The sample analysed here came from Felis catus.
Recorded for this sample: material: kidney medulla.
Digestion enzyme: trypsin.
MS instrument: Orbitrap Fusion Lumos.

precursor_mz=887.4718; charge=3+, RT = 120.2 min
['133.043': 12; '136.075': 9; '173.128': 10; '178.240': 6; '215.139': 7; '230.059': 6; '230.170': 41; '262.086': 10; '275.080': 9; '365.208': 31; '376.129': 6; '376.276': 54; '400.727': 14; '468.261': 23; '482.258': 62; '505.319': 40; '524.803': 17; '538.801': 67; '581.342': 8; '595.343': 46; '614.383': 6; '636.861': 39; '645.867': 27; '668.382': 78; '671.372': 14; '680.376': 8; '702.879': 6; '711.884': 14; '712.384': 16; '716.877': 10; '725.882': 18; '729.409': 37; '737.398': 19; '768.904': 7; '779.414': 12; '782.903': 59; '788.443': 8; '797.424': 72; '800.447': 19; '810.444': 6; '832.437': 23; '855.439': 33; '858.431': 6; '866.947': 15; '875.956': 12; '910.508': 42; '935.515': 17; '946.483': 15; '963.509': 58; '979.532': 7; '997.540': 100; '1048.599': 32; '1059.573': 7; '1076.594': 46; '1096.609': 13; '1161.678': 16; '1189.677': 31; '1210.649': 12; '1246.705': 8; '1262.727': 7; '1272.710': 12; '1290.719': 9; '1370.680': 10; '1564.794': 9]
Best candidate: (tmt)-RVEDAYILTC(cam)NVSLEYEK(tmt), confident, 99%
Monoisotopic mass: 2659.3933 Da
Matched intensity: 87%
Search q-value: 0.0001
Neutral mass: 2659.394 Da
Order taken from the database: R1-E3
Peak annotations: 997.54 [y6]; 668.38 [y3]; 797.42 [y4]; 538.80 [b7++]; 482.26 [b6++]; 782.90 [b11++]; 963.51 [b6]; 376.28 [y1]; 1076.59 [b7]; 595.34 [b8++]; 910.51 [y5]; 230.17 [whole tag]; 505.32 [y2]; 636.86 [b9-H2O++]; 729.41 [b4]; 1048.60 [a7]; 1189.68 [b8]; 365.21 [b4++]; 645.87 [b9++]; 832.44 [b12++]; 800.45 [b5]; 725.88 [b10++]; 935.52 [a6]; 1161.68 [a8]; 712.38 [b4-NH3]; 946.48 [b6-NH3]; 866.95 [b13-H2O++]; 400.73 [b5++]; 1096.61 [y7]; 133.04 [immonium C(cam)]; 875.96 [b13++]; 779.41 [y4-H2O]; 1210.65 [y8]; 1272.71 [b9-H2O]; 262.09 [int. TC(cam)]; 716.88 [b10-H2O++]; 1370.68 [y9]; 1290.72 [b9]; 136.08 [immonium Y]; 1564.79 [b11]; 275.08 [int. C(cam)N]; 1262.73 [a9]; 1059.57 [b7-NH3]; 979.53 [y6-H2O]; 215.14 [int. LT]; 614.38 [b3]; 376.13 [int. TC(cam)N]